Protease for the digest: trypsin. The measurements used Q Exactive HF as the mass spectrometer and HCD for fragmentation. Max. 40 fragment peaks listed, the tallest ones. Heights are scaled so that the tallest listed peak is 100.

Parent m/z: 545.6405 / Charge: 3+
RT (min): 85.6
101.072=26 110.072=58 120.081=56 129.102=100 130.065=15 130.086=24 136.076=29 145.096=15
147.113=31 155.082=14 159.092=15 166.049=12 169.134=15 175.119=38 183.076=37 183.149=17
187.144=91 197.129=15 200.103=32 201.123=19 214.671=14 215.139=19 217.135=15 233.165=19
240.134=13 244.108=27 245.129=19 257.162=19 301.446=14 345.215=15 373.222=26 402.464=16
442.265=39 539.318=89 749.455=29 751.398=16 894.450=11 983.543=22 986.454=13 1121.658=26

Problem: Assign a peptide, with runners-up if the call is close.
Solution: AQGWAPFKPLPPPTK (99%)

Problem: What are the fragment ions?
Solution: imm. Q (101.07), imm. F (120.08), y1-18 (129.10), y1-17 (130.09), y1 (147.11), imm. W (159.09), b2-17 (183.08), b2 (200.10), y3 (345.22), PFK internal (373.22), y4 (442.27), y5 (539.32), y7 (749.46), y10 (1121.66)

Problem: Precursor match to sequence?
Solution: The error is +1.0 ppm relative to the theoretical m/z of 545.6400.

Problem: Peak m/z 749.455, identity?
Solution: Ion: y7. m/z: 749.455. Corresponds to the last 7 residues (PLPPPTK), charge 1+.